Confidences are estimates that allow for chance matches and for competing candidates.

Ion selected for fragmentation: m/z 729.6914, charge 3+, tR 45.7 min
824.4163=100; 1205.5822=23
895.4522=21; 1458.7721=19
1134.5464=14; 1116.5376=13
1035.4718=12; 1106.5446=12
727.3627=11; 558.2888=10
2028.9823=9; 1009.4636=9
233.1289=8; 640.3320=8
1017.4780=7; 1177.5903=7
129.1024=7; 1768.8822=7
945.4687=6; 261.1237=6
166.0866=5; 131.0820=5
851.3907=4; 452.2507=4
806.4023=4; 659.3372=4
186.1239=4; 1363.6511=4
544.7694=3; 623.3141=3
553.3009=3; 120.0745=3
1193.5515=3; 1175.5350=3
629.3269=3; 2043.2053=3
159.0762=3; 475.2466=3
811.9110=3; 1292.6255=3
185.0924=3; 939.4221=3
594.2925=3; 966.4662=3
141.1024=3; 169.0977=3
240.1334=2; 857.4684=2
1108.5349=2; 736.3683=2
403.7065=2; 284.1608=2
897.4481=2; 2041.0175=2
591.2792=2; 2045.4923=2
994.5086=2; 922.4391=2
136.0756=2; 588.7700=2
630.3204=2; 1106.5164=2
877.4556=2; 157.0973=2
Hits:
1. SAPYFGKEEPSVAPSSTGKTF (confident)
Modifications: none | Molecular formula: C99H147N23O33 | Calculated mass: 2186.0532 Da | Matched intensity: 59% | From protein: NADH dehydrogenase [ubiquinone] 1 alpha subcomplex assembly factor 2 (NDUFAF2, Q8N183) | Location: 134-154 | Order not shown by the fragments: S1-A2, F5-E9, G18-T20
Labelled peaks: a2 (131.08), imm. Y (136.08), internal-AP-CO (141.10), internal-PS-CO (157.10), b2 (159.08), y1 (166.09), internal-AP (169.10), internal-PS (185.09), internal-GK (186.12), internal-PY-CO (233.13), internal-PY (261.12), internal-PSV (284.16), y8-H2O 2+ (403.71), y4 (452.25), y5 (553.30), internal-PSSTGK (558.29), b11-NH3 2+ (588.77), y6 (640.33), y7 (727.36), y8-H2O (806.40), y8 (824.42), y9 (895.45), y18 2+ (966.47), y10 (994.51), b9 (1009.46), b10 (1106.52), b11-H2O (1175.54), b11 (1193.55), b12 (1292.63), b13 (1363.65), y17 (1768.88), y19 (2028.98)

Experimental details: Taxonomy: Homo sapiens. Keep in mind that nobody digested this sample with a protease before measuring it.